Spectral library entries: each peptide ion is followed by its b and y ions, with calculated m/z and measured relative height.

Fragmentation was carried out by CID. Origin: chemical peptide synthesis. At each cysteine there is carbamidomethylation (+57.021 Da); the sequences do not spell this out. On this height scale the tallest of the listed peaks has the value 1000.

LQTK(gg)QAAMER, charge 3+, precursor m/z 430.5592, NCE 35
[175.119,100] y1
[218.105,30] y3^2+
[242.150,340] b2
[253.623,60] y4^2+
[289.142,60] y5^2+
[293.171,120] b4^2+
[304.162,150] y2
[343.198,160] b3
[353.171,160] y6^2+
[357.201,310] b5^2+
[392.719,700] b6^2+
[435.202,280] y3
[474.240,110] y7^2+
[493.758,40] b8^2+
[506.239,960] y4
[524.764,1000] y8^2+
[558.279,20] b9^2+
[577.276,620] y5
[585.336,100] b4
[588.793,130] y9^2+
[705.335,90] y6
[713.394,50] b5
[784.431,30] b6

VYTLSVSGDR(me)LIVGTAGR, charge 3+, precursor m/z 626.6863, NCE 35
[232.140,10] y2
[263.139,70] b2
[280.661,20] y6^2+
[303.178,20] y3
[337.203,50] y7^2+
[364.187,50] b3
[404.225,100] y4
[461.247,510] y5
[477.271,30] b4
[478.804,20] y9^2+
[536.317,30] y10^2+
[546.788,240] b10^2+
[560.315,960] y6
[564.303,30] b5
[564.828,250] y11^2+
[603.330,540] b11^2+
[608.344,420] y12^2+
[657.878,210] y13^2+
[659.872,1000] b12^2+
[663.371,60] b6
[673.399,200] y7
[701.394,470] y14^2+
[709.406,630] b13^2+
[737.917,110] b14^2+
[750.403,30] b7
[757.936,170] y15^2+
[786.483,30] y8
[788.441,70] b15^2+
[808.460,860] y16^2+
[823.959,30] b16^2+
[889.992,50] y17^2+
[1092.568,50] b10
[1205.652,160] b11
[1318.737,20] b12

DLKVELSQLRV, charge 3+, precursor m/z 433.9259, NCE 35
[194.139,10] y3^2+
[228.644,10] b4^2+
[229.118,230] b2
[258.169,120] y4^2+
[274.187,170] y2
[293.166,230] b5^2+
[301.685,410] y5^2+
[349.708,220] b6^2+
[357.213,40] b3
[358.227,560] y6^2+
[387.271,870] y3
[393.224,530] b7^2+
[422.748,980] y7^2+
[456.282,20] b4
[457.253,250] b8^2+
[472.282,80] y8^2+
[513.795,60] b9^2+
[515.330,750] y4
[536.330,1000] y9^2+
[585.324,370] b5
[591.846,670] b10^2+
[602.362,310] y5
[698.408,460] b6
[715.446,20] y6
[785.440,80] b7
[913.499,30] b8

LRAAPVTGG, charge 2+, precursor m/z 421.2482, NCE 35
[133.061,160] y2
[234.108,480] y3
[270.192,20] b2
[333.177,20] y4
[341.230,70] b3
[355.221,570] b7^2+
[364.706,140] y8^2+
[383.732,900] b8^2+
[412.267,1000] b4
[430.230,220] y5
[509.319,10] b5
[572.304,20] y7
[608.388,800] b6
[709.436,640] b7

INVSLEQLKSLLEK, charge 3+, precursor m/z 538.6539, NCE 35
[228.134,160] b2
[327.203,60] b3
[479.800,20] y8^2+
[527.319,50] b5
[544.322,20] y9^2+
[589.356,10] y5
[600.864,280] y10^2+
[644.380,620] y11^2+
[693.914,1000] y12^2+
[750.935,350] y13^2+

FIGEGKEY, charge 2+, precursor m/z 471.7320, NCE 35
[182.081,60] y1
[261.160,250] b2
[318.181,20] b3
[381.195,20] b7^2+
[398.198,10] y7^2+
[439.219,20] y3
[447.224,50] b4
[496.240,80] y4
[625.283,30] y5
[632.340,20] b6
[682.304,1000] y6
[761.383,70] b7
[795.388,20] y7

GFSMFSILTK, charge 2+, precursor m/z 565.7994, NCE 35
[205.097,150] b2
[248.160,220] y2
[281.184,10] y5^2+
[292.129,170] b3
[354.718,40] y6^2+
[361.245,230] y3
[420.238,50] y7^2+
[423.170,170] b4
[463.754,250] y8^2+
[474.329,250] y4
[537.289,630] y9^2+
[561.361,60] y5
[570.238,30] b5
[657.270,210] b6
[708.429,940] y6
[770.354,150] b7
[839.470,280] y7
[883.438,190] b8
[926.502,1000] y8
[984.486,150] b9

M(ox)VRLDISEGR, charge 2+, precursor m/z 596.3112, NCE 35
[175.119,20] y1
[232.140,540] y2
[247.111,20] b2
[361.183,20] y3
[403.212,30] b3
[416.223,10] b7^2+
[448.215,80] y4
[473.259,20] y8^2+
[516.296,20] b4
[522.793,30] y9^2+
[561.299,1000] y5
[631.323,710] b5
[676.326,90] y6
[744.407,80] b6
[789.410,130] y7
[831.439,50] b7
[960.482,590] b8
[1017.503,70] b9

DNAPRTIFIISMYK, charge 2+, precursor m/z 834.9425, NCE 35
[310.176,50] y2
[441.217,30] y3
[458.238,10] b8^2+
[514.780,40] b9^2+
[528.249,100] y4
[554.268,10] b5
[558.312,20] y9^2+
[571.322,20] b10^2+
[614.838,40] b11^2+
[641.333,70] y5
[655.316,10] b6
[684.889,60] y11^2+
[720.408,50] y12^2+
[754.417,40] y6
[761.890,50] b13^2+
[768.400,210] b7
[777.429,1000] y13^2+
[901.485,40] y7
[915.468,80] b8
[1014.569,10] y8
[1028.552,130] b9
[1115.617,30] y9
[1141.636,150] b10
[1228.668,70] b11
[1359.709,130] b12
[1522.772,80] b13

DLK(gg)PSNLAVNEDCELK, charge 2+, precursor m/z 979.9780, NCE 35
[471.256,400] b3
[549.270,40] y4
[655.341,10] b5
[664.297,40] y5
[744.854,40] y13^2+
[769.384,20] b6
[793.340,40] y6
[865.923,360] y14^2+
[882.468,60] b7
[907.383,190] y7
[922.465,80] y15^2+
[953.505,50] b8
[1006.451,80] y8
[1052.573,70] b9
[1077.488,160] y9
[1166.616,20] b10
[1190.572,60] y10
[1295.659,10] b11
[1304.615,30] y11
[1391.647,20] y12
[1410.686,20] b12
[1488.700,1000] y13